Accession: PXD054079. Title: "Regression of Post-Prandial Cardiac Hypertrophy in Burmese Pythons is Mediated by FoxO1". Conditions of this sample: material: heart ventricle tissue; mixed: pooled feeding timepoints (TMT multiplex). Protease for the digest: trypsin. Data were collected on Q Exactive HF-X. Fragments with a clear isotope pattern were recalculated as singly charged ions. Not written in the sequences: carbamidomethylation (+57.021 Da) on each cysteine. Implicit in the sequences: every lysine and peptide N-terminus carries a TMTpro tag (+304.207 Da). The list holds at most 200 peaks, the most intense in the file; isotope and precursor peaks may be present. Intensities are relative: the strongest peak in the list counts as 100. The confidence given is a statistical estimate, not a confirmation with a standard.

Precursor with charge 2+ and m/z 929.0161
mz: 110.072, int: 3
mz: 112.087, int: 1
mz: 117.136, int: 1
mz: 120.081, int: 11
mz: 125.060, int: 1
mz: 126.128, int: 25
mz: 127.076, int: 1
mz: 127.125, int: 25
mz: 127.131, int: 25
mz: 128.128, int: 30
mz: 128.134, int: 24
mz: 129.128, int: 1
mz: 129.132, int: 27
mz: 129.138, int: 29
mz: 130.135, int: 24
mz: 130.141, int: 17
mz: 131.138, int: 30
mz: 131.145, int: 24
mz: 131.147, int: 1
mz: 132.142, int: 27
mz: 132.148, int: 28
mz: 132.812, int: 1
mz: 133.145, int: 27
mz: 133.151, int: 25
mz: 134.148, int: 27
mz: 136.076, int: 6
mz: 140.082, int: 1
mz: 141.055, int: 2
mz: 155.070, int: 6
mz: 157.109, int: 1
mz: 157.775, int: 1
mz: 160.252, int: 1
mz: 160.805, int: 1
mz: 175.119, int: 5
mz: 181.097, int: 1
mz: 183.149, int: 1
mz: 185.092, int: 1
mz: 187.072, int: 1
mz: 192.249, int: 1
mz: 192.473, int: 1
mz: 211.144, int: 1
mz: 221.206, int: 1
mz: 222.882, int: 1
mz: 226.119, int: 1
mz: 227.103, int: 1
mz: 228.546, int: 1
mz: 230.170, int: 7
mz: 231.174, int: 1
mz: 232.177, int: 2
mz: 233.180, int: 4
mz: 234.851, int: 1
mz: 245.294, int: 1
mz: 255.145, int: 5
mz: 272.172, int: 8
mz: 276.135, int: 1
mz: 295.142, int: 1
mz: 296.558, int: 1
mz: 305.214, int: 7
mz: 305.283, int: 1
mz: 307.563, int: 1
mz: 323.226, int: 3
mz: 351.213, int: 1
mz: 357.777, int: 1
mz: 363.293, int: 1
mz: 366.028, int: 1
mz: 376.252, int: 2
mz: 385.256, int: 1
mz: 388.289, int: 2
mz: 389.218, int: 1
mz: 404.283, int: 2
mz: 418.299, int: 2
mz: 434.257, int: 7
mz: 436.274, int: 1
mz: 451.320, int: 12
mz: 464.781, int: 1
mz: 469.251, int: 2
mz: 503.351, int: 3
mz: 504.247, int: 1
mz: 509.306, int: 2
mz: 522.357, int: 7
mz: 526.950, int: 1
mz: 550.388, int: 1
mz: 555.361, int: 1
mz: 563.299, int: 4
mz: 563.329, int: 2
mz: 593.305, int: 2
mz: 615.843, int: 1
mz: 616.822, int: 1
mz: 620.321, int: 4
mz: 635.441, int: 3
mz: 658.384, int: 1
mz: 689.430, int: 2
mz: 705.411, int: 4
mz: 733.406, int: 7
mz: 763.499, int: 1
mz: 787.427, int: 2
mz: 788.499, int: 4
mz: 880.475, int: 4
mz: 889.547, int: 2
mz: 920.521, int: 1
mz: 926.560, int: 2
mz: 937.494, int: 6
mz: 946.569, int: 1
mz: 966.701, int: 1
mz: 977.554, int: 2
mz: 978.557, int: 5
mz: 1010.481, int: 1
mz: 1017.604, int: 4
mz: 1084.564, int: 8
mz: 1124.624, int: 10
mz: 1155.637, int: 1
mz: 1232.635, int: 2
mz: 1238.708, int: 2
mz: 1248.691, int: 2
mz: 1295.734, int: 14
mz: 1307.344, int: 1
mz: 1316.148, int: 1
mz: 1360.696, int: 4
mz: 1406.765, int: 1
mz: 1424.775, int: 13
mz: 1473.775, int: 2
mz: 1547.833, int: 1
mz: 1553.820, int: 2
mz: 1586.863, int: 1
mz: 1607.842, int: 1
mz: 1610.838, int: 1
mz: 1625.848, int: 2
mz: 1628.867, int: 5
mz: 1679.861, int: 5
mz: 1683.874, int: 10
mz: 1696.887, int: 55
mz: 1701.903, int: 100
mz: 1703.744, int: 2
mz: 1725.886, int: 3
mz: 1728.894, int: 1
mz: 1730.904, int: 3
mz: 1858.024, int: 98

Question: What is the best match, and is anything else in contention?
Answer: EEGIFGFFAGLIPR
Estimated confidence: firm
Alternative assignments: none

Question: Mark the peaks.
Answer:
m/z 112.087: immonium R-NH3
m/z 120.081: immonium F
m/z 126.128: reporter
m/z 127.125: reporter
m/z 127.131: reporter
m/z 128.128: reporter
m/z 128.134: reporter
m/z 129.128: reporter
m/z 129.132: reporter
m/z 129.138: reporter
m/z 130.135: reporter
m/z 130.141: reporter
m/z 131.138: reporter
m/z 131.145: reporter
m/z 131.147: reporter
m/z 132.142: reporter
m/z 132.148: reporter
m/z 133.145: reporter
m/z 133.151: reporter
m/z 134.148: reporter
m/z 157.109: y1-H2O
m/z 175.119: y1
m/z 255.145: y2-NH3
m/z 272.172: y2
m/z 305.214: cleaved tag
m/z 385.256: y3
m/z 434.257: b1
m/z 555.361: y5
m/z 563.299: b2
m/z 620.321: b3
m/z 705.411: a4
m/z 733.406: b4
m/z 880.475: b5
m/z 937.494: b6
m/z 977.554: y9
m/z 1084.564: b7
m/z 1124.624: y10

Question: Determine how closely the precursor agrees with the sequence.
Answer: Computed m/z 929.0151, giving +1.0 ppm error.